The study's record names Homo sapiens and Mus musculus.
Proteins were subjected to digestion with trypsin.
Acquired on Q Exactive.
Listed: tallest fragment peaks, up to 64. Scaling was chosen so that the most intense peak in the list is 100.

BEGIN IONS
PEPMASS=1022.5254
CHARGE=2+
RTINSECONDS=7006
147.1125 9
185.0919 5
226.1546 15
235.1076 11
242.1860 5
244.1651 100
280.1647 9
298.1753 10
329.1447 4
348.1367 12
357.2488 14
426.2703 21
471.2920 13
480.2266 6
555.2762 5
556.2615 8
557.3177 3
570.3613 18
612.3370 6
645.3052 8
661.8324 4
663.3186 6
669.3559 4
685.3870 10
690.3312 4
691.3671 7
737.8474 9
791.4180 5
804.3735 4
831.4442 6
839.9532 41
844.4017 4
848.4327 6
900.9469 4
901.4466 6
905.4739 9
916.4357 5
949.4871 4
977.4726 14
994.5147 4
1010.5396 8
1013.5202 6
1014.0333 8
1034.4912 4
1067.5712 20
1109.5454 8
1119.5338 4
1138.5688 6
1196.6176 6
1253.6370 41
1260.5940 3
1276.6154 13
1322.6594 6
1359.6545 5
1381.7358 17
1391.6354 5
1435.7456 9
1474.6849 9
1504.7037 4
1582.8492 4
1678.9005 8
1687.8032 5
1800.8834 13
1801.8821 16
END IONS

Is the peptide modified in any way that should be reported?
No reportable modification.

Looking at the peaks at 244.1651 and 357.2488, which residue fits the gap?
The residue mass of leucine or isoleucine (L/I) is 113.0841, which matches the gap of 113.0837.

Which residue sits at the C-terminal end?
Lysine [K].

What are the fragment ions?
147.1125	y1
185.0919	internal-PS
226.1546	y2-H2O
235.1076	b2
242.1860	internal-LK
244.1651	y2
280.1647	internal-PSL-H2O
298.1753	internal-PSL
329.1447	internal-DVN
348.1367	b3-H2O
357.2488	y3
426.2703	internal-PSLK
471.2920	y4
570.3613	y5
612.3370	internal-PSLKGE
645.3052	b6-H2O
663.3186	b6
685.3870	y6
691.3671	y13++
737.8474	b14++
791.4180	b7
831.4442	y16-NH3++
839.9532	y16++
844.4017	b16++
848.4327	b8
900.9469	b17++
901.4466	b17++ isotope
905.4739	y17++
949.4871	a9
977.4726	b9
1013.5202	p-H2O++
1034.4912	b10
1067.5712	y10
1196.6176	y11
1253.6370	y12
1260.5940	b12
1359.6545	b13
1381.7358	y13
1474.6849	b14
1678.9005	y16
1687.8032	b16
1800.8834	b17
1801.8821	b17 isotope

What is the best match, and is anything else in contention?
1) FSMPSLKGEGPEVDVNLPK	99%

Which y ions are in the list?
y1, y2, y3, y4, y5, y6, y10, y11, y12, y13, y16 and y17.

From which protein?
Neuroblast differentiation-associated protein AHNAK (AHNAK, Q09666, Homo sapiens), residues 1134 to 1152.

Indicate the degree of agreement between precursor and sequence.
With a calculated m/z of 1022.5246, the error comes to +0.8 ppm.

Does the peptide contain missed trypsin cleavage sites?
missed=1; after K7.